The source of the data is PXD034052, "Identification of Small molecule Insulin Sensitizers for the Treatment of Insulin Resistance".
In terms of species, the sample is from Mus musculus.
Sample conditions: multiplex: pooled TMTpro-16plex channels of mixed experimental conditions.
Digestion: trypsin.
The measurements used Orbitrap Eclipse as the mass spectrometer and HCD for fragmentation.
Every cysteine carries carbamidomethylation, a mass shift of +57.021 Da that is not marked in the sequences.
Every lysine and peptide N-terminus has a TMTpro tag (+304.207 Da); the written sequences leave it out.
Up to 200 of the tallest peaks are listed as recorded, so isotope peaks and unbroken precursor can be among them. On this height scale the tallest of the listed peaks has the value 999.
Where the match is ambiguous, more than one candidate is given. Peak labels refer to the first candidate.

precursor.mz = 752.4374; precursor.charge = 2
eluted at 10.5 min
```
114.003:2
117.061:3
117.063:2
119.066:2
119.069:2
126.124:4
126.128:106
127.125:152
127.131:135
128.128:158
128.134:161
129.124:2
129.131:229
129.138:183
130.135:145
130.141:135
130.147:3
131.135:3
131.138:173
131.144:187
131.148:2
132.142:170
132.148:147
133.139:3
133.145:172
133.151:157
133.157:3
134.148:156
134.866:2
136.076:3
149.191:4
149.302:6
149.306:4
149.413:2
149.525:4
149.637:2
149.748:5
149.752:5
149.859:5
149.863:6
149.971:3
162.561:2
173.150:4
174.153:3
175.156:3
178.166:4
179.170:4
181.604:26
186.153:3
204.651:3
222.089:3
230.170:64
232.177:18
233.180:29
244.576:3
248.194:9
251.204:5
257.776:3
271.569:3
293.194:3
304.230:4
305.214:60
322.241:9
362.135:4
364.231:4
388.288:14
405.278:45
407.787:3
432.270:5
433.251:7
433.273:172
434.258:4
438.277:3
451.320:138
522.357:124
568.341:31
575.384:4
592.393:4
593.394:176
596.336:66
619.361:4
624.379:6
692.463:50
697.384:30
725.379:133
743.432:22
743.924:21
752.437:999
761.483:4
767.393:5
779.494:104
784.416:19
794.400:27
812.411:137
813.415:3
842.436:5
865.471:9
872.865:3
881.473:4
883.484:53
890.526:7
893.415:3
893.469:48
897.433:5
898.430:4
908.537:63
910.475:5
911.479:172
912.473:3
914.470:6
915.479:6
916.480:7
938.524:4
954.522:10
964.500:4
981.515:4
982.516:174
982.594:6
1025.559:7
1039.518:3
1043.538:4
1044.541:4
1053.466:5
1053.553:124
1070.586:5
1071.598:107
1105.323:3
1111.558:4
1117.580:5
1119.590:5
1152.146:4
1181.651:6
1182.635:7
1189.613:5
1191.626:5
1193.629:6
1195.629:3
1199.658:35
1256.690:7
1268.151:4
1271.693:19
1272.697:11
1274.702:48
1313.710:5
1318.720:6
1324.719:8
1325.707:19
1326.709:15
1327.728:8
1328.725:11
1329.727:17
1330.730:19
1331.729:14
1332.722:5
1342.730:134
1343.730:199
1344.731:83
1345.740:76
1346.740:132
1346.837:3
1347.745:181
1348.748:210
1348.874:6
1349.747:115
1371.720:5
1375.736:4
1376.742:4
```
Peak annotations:
m/z 451.32: y1 +K
m/z 522.36: y2 +A
m/z 593.39: y3 +A
m/z 692.46: y4 +V
m/z 779.49: y5 +S
m/z 908.54: y6 +E
m/z 1071.60: y7 +Y
m/z 433.27: b1 +Q
m/z 596.34: b2 +Y
m/z 725.38: b3 +E
m/z 812.41: b4 +S
m/z 911.48: b5 +V
m/z 982.52: b6 +A
m/z 1053.55: b7 +A
m/z 575.38: y3-H2O
m/z 761.48: y5-H2O
m/z 890.53: y6-H2O
m/z 794.40: b4-H2O
m/z 893.47: b5-H2O
m/z 964.50: b6-H2O
m/z 405.28: a1
m/z 568.34: a2
m/z 697.38: a3
m/z 784.42: a4
m/z 883.48: a5
m/z 954.52: a6
m/z 1025.56: a7
m/z 743.43: p-H2O²⁺
m/z 743.92: p-NH3²⁺
m/z 752.44: p²⁺
m/z 136.08: Y immonium
m/z 305.21: tag ion
m/z 126.12: reporter
m/z 126.13: reporter
m/z 127.13: reporter
m/z 127.13: reporter
m/z 128.13: reporter
m/z 128.13: reporter
m/z 129.13: reporter
m/z 129.14: reporter
m/z 130.14: reporter
m/z 130.14: reporter
m/z 130.15: reporter
m/z 131.14: reporter
m/z 131.14: reporter
m/z 131.14: reporter
m/z 131.15: reporter
m/z 132.14: reporter
m/z 132.15: reporter
m/z 133.14: reporter
m/z 133.15: reporter
m/z 133.15: reporter
m/z 133.16: reporter
m/z 134.15: reporter
m/z 813.42: b4 isotope
Putative IDs: {"QYESVAAK": "99%"}
Mods: only the fixed ones
Formula: C55[13C]14H112N12[15N]4O20
Monoisotopic mass: 1502.8590 Da
Precursor mass error: +0.8 ppm
Intensity explained: 75%
Bonds covered: 7 of 7
Source protein: Vimentin (Vim, P20152)
Location: 275-282
Organism: Mus musculus
Precursor neutral mass: 1502.860 Da
Residues whose order the peaks leave open: none